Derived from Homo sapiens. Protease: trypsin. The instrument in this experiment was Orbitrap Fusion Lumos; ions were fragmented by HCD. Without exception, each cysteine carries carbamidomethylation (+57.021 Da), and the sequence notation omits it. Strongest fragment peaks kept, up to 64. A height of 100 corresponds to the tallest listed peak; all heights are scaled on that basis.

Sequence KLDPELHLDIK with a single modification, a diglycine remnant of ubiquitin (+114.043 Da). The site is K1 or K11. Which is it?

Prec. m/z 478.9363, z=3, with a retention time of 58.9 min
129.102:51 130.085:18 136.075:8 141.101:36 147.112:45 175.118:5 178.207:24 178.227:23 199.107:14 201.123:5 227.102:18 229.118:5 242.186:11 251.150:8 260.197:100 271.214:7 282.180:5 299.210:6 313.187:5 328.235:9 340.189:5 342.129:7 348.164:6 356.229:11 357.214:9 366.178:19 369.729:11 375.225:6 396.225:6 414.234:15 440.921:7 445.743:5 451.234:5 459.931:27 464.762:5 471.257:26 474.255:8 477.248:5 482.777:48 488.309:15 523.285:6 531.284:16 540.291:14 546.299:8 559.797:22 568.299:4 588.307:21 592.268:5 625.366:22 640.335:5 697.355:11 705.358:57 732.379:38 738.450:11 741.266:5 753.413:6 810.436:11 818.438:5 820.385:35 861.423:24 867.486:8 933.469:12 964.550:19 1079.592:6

The modification resides on K1; written in full, K[GG]LDPELHLDIK. The observation of y_1 at 147.112, y_2 at 260.197 and y_8++ at 482.777 is consistent with K1 and inconsistent with K11.

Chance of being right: 99%
Labelled peaks:
y_1 +K 147.112
y_2 +I 260.197
y_3 +D 375.225
y_4 +L 488.309
y_5 +H 625.366
y_5++ 313.187
y_6 +L 738.450
y_6++ 369.729
y_7 +E 867.486
y_8 +P 964.550
y_8++ 482.777
y_9++ +D 540.291
b_2 +K[GG]L 356.229
b_3 +D 471.257
b_5 +PE 697.355
b_6 +L 810.436
b_7++ +H 474.255
b_9++ +LD 588.307
y_1-H2O 129.102
y_1-NH3 130.085
y_2-H2O 242.186
y_3-H2O 357.214
y_9-H2O++ 531.284
a_2 328.235
int(PE-CO) 199.107
int(LD-CO) 201.123
int(PE) 227.102
int(LD) 229.118
int(LH) 251.150
int(PEL) 340.189
int(DPE) 342.129
int(HLD) 366.178
int(PELH) 477.248
int(PELHLD) 705.358